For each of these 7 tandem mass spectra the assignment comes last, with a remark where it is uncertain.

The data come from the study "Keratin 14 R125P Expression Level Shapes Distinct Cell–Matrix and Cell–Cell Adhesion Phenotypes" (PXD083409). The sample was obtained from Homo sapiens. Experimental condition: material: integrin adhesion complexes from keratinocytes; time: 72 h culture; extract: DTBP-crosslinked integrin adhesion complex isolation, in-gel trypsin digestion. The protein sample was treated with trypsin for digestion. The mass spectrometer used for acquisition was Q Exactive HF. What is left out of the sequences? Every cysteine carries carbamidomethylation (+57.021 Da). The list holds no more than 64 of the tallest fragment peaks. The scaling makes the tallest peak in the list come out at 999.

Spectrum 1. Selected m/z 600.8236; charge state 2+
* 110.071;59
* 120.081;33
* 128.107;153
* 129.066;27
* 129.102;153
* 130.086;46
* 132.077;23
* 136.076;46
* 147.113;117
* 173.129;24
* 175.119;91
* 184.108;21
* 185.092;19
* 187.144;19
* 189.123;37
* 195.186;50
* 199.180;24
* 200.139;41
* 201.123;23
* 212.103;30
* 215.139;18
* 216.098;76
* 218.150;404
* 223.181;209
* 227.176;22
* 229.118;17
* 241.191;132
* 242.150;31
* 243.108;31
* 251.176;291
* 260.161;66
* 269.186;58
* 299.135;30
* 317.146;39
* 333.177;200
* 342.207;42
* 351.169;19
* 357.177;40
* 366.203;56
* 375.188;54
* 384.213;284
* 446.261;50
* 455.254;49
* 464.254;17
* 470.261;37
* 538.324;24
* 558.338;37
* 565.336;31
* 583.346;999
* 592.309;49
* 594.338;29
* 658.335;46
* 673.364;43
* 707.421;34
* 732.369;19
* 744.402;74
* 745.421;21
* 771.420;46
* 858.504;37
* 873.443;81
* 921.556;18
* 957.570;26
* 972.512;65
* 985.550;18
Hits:
- TNTLLGHLM[Oxidation]GK	0.90
Molecular formula: C51H89N15O16S; Error: -0.5 ppm; Taxon: Homo sapiens
Peak labels:
147.113	y1
351.169	y3
464.254	y4
658.335	y6
771.420	y7
985.550	y9
216.098	b2
317.146	b3
129.102	y1-H2O
130.086	y1-NH3
594.338	y6-CH4SO
707.421	y7-CH4SO
921.556	y9-CH4SO
299.135	b3-H2O
592.309	precursor-NH3²⁺
110.071	immonium H

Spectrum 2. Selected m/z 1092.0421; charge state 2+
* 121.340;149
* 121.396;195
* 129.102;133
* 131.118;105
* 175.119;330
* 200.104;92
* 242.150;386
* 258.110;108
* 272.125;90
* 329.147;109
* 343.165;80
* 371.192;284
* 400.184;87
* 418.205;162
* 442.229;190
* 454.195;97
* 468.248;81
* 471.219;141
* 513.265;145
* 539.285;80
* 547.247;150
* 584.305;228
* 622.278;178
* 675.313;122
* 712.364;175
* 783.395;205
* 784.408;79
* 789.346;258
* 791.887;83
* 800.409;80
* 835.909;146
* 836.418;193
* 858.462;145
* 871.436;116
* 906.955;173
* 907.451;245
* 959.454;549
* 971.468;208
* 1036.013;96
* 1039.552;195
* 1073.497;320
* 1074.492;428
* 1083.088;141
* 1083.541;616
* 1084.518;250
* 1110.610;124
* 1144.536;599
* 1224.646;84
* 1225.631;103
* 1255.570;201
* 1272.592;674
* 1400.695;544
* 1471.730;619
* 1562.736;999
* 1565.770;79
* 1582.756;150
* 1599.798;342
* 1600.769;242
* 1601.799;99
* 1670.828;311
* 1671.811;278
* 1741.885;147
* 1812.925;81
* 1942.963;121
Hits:
- LQEAAAQAKQANGLNQENER	0.99
Molecular formula: C88H147N31O34; Error: -1.4 ppm; Taxon: Homo sapiens
Peak labels:
175.119	y1
418.205	y3
547.247	y4
675.313	y5
789.346	y6
959.454	y8
1073.497	y9
1144.536	y10
1272.592	y11
1400.695	y12
1471.730	y13
1599.798	y14
800.409	y14²⁺
1670.828	y15
835.909	y15²⁺
1741.885	y16
871.436	y16²⁺
1812.925	y17
906.955	y17²⁺
971.468	y18²⁺
242.150	b2
371.192	b3
442.229	b4
513.265	b5
584.305	b6
712.364	b7
783.395	b8
1039.552	b10
1110.610	b11
1224.646	b12
1255.570	y11-NH3
1582.756	y14-NH3
791.887	y14-NH3²⁺
1083.541	precursor-NH3²⁺
200.104	int(AQ)
258.110	int(QE)
272.125	int(EAA)
329.147	int(QEA)
400.184	int(QEAA)
836.418	y15²⁺ iso1
907.451	y17²⁺ iso1
1074.492	y9 iso1

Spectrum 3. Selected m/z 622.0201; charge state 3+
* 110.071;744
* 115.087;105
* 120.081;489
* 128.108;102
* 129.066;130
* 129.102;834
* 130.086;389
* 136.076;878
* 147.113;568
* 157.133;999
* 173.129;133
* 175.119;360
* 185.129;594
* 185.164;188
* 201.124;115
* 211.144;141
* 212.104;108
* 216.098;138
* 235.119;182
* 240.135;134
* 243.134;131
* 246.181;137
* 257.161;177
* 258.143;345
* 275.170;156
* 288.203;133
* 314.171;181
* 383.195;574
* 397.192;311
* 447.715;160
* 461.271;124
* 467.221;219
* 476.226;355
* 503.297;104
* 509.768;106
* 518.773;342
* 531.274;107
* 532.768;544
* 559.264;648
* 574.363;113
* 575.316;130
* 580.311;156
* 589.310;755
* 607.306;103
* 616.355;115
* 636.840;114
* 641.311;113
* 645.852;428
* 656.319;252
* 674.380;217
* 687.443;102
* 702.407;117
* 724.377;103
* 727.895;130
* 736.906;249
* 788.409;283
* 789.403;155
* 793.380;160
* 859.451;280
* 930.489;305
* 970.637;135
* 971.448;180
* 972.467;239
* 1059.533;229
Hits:
- CRIEPHTGLLLLSVQK	0.99
Molecular formula: C82H142N24O23S; Error: -0.8 ppm; Taxon: Homo sapiens
Peak labels:
147.113	y1
275.170	y2
461.271	y4
574.363	y5
687.443	y6
970.637	y9
559.264	b4
656.319	b5
793.380	b6
397.192	b6²⁺
447.715	b7²⁺
476.226	b8²⁺
532.768	b9²⁺
589.310	b10²⁺
645.852	b11²⁺
129.102	y1-H2O
130.086	y1-NH3
257.161	y2-H2O
258.143	y2-NH3
467.221	b8-H2O²⁺
580.311	b10-H2O²⁺
636.840	b11-H2O²⁺
736.906	b13-H2O²⁺
531.274	a4
173.129	int(LS-CO)
201.124	int(LS)
235.119	int(PH)
243.134	int(IE)
110.071	immonium H

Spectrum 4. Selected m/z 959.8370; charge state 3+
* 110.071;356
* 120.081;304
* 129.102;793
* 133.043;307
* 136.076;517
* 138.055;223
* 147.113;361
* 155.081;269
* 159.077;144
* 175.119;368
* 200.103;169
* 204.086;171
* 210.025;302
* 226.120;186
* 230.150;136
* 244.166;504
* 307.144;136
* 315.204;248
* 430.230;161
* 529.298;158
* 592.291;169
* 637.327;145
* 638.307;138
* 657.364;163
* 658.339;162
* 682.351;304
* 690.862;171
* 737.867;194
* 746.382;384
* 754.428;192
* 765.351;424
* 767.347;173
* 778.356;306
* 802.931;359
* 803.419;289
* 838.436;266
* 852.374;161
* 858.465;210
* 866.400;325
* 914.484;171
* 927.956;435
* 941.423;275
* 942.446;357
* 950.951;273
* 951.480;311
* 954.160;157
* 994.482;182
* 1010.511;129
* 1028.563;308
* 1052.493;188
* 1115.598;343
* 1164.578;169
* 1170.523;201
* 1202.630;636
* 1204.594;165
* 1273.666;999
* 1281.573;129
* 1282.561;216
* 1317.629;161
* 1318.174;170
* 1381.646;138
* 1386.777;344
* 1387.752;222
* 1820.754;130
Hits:
- KNHEEEVKGLQAQIASSGLTVEVDAPK	0.99
Molecular formula: C123H205N35O44; Error: +0.4 ppm; Taxon: Homo sapiens
Peak labels:
147.113	y1
244.166	y2
315.204	y3
430.230	y4
529.298	y5
658.339	y6
858.465	y8
1028.563	y10
1115.598	y11
1202.630	y12
1273.666	y13
637.327	y13²⁺
1318.174	y25²⁺
866.400	b7
994.482	b8
682.351	b12²⁺
746.382	b13²⁺
802.931	b14²⁺
838.436	b15²⁺
1010.511	b19²⁺
129.102	y1-H2O
226.120	b2-NH3
737.867	b13-NH3²⁺
954.160	precursor-NH3³⁺
159.077	int(AS)
200.103	int(QA)
110.071	immonium H

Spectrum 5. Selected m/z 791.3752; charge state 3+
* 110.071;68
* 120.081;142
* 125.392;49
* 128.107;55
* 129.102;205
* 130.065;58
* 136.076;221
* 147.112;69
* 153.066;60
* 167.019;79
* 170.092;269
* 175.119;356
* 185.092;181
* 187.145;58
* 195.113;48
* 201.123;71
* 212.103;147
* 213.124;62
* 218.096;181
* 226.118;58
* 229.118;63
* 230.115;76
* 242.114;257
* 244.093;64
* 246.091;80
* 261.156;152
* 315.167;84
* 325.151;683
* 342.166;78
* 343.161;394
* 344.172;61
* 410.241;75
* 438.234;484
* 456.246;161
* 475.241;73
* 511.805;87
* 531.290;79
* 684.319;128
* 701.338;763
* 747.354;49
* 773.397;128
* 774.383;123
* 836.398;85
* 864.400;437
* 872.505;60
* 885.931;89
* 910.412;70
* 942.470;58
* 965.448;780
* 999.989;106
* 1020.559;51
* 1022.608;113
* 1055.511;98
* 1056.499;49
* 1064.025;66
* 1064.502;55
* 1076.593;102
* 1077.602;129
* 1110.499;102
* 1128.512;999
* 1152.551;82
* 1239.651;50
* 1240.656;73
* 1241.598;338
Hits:
- NMQDLVEDFKNKYEDEINK	0.99
Molecular formula: C102H158N26O37S; Error: +1.5 ppm; Taxon: Homo sapiens
Peak labels:
147.112	y1
261.156	y2
747.354	y6
910.412	y7
1152.551	y9
836.398	y13²⁺
885.931	y14²⁺
942.470	y15²⁺
999.989	y16²⁺
1064.025	y17²⁺
246.091	b2
701.338	b6
1056.499	b17²⁺
129.102	y1-H2O
1055.511	y17-NH3²⁺
218.096	a2
456.246	int(QDLV)
120.081	immonium F
136.076	immonium Y

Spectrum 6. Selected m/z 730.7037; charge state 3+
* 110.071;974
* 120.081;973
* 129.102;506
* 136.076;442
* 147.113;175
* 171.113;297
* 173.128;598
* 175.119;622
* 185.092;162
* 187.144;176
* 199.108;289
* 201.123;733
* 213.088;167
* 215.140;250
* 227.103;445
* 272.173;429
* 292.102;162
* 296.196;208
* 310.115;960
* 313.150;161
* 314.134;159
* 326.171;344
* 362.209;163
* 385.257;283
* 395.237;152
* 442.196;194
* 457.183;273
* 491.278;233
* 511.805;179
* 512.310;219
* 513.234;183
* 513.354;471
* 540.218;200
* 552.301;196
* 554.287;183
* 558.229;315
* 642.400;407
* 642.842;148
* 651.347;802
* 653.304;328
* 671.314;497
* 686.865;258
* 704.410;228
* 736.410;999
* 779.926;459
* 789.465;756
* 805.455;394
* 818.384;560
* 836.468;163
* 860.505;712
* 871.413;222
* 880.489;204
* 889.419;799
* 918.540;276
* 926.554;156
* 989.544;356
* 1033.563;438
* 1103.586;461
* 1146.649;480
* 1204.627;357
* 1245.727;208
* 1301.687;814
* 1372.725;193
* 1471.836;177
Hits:
- DGHFTLFAPTNEAFEKLPR	0.99
Molecular formula: C101H148N26O29; Error: -0.6 ppm; Taxon: Homo sapiens
Peak labels:
175.119	y1
272.173	y2
385.257	y3
513.354	y4
642.400	y5
789.465	y6
395.237	y6²⁺
860.505	y7
989.544	y8
1103.586	y9
552.301	y9²⁺
1204.627	y10
1301.687	y11
651.347	y11²⁺
1372.725	y12
686.865	y12²⁺
310.115	b3
457.183	b4
558.229	b5
671.314	b6
818.384	b7
889.419	b8
642.842	y11-NH3²⁺
292.102	b3-H2O
540.218	b5-H2O
653.304	b6-H2O
871.413	b8-H2O
171.113	int(PT-CO)
187.144	int(TL-CO)
199.108	int(PT)
215.140	int(TL)
313.150	int(PTN)
362.209	int(FTL)
442.196	int(PTNE)
513.234	int(PTNEA)
110.071	immonium H
120.081	immonium F

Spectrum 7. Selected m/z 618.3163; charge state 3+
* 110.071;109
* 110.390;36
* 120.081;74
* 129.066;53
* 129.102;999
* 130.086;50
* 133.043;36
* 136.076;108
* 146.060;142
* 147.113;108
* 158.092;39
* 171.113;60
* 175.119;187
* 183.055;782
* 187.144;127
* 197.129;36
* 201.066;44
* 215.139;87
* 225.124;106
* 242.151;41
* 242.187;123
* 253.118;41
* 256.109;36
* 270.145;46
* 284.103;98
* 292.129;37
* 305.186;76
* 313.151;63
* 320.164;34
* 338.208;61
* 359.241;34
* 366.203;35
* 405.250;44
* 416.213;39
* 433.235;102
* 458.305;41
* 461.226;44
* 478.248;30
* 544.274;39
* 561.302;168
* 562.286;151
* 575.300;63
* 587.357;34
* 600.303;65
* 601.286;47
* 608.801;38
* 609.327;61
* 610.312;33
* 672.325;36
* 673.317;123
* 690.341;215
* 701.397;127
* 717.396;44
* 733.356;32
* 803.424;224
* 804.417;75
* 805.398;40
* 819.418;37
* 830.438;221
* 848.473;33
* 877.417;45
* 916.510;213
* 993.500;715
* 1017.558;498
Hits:
- EIVHIQAGQCGNQIGTK	0.60
Peak labels:
147.113	y1
305.186	y3
717.396	y7
877.417	y8
848.473	b8
129.102	y1-H2O
130.086	y1-NH3
225.124	b2-H2O
215.139	a2
110.071	immonium H
133.043	immonium C(cam)